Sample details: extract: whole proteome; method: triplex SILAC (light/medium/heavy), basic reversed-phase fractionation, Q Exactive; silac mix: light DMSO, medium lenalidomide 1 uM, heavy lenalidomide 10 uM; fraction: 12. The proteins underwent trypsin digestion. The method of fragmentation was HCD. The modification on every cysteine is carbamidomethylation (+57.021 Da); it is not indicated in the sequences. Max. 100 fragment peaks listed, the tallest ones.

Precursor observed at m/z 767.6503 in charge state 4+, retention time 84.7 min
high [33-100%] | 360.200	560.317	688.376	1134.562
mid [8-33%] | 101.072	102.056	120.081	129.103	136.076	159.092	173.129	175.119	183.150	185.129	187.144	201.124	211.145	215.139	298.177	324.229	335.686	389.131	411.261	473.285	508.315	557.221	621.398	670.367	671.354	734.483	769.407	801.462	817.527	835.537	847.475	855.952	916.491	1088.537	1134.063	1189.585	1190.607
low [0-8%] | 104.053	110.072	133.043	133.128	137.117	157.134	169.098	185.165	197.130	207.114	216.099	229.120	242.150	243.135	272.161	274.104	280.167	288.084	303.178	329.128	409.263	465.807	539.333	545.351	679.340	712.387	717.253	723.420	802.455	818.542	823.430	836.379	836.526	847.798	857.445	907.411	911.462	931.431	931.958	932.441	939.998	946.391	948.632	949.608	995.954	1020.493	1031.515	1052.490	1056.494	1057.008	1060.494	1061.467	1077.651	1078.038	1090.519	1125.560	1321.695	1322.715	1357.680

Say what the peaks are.
101.07 [Imm-Q], 102.06 [Imm-E], 133.04 [Imm-C(cam)], 169.10 [internal-PA], 173.13 [internal-LS-28], 175.12 [y1], 183.15 [a2], 187.14 [internal-IT-28], 197.13 [internal-IT-18], 201.12 [internal-LS], 211.15 [b2], 215.14 [internal-IT], 216.10 [internal-QS], 229.12 [internal-DL], 242.15 [internal-LQ], 243.14 [internal-LE], 274.10 [internal-TGD], 280.17 [internal-PLS-18], 288.08 [internal-GDD], 298.18 [internal-PLS], 303.18 [y2], 324.23 [b3], 329.13 [internal-CPA], 335.69 [y6-18^2+], 360.20 [y3], 389.13 [internal-TGDD], 411.26 [b4], 473.29 [y4], 508.32 [b5], 557.22 [internal-PATGDD], 560.32 [y5], 621.40 [b6], 670.37 [y6-18], 671.35 [y6-17], 679.34 [y13^2+], 688.38 [y6], 734.48 [b7], 801.46 [y7], 817.53 [b8-18], 835.54 [b8], 855.95 [b15^2+], 916.49 [y8], 940.00 [b17^2+], 1031.52 [y9], 1060.49 [y19^2+], 1077.65 [b10], 1088.54 [y10], 1134.06 [b21^2+], 1134.56 [b21^2+ 13C], 1189.59 [y11], 1190.61 [b22^2+], 1357.68 [y13]

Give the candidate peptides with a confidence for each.
LPLSPIITLEEDTKCPATGDDLQSLGQR
Posterior probability: 98%
Alternative assignments: none in contention

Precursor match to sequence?
The computed m/z is 767.6459; the error is therefore +5.8 ppm.

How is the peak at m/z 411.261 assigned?
m/z 411.261 is labelled b4, which refers to the first 4 residues (LPLS), charge 1+.

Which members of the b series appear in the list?
b2, b3, b4, b5, b6, b7, b8, b10, b15, b17, b21 and b22.